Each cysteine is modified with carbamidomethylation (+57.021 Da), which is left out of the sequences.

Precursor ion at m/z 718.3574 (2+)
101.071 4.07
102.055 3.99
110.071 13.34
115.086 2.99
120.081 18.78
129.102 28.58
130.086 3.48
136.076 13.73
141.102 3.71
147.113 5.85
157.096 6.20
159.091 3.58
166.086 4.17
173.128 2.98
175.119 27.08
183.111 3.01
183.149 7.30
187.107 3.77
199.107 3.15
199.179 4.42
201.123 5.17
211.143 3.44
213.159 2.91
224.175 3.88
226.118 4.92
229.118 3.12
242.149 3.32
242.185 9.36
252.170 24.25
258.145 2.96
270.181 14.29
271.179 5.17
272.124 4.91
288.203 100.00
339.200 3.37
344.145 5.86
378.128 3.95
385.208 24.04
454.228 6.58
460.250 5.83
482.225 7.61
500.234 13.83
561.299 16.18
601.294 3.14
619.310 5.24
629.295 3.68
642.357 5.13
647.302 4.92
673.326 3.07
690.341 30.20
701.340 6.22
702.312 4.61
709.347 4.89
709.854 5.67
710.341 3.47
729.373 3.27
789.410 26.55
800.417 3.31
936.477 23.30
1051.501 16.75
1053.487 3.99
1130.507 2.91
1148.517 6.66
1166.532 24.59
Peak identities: imm(E) (102.06), imm(F) (120.08), a1 (129.10), b1 (157.10), y1 (175.12), LD-CO internal (201.12), LD internal (229.12), a2 (242.19), b2-H2O (252.17), b2 (270.18), y2-NH3 (271.18), y2 (288.20), LDD internal (344.15), DDF internal (378.13), b3 (385.21), y4 (460.25), b4-H2O (482.23), b4 (500.23), y5 (561.30), a5 (619.31), b5-H2O (629.30), b5 (647.30), y6 (690.34), precursor-H2O++ (709.35), precursor-H2O++ isotope (709.85), y7 (789.41), y8 (936.48), y9 (1051.50), b10-H2O (1130.51), b10 (1148.52), y10 (1166.53)
Best candidate: [+27.9949]-KLDDFVETGDIR
Confidence in the match: very likely
PTMs: formylation on the N-terminus
Monoisotopic mass: 1434.6991 Da
Matched intensity: 76%
Protein match: Lysosome membrane protein 2 (Scarb2, O35114)
Location: 391-402
Protein's organism: Mus musculus
Measured neutral mass: 1434.700 Da
Residues the ladder does not order: G9-D10

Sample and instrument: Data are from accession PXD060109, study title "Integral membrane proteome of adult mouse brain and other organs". The sample was taken from Mus musculus. Cleavage enzyme: trypsin.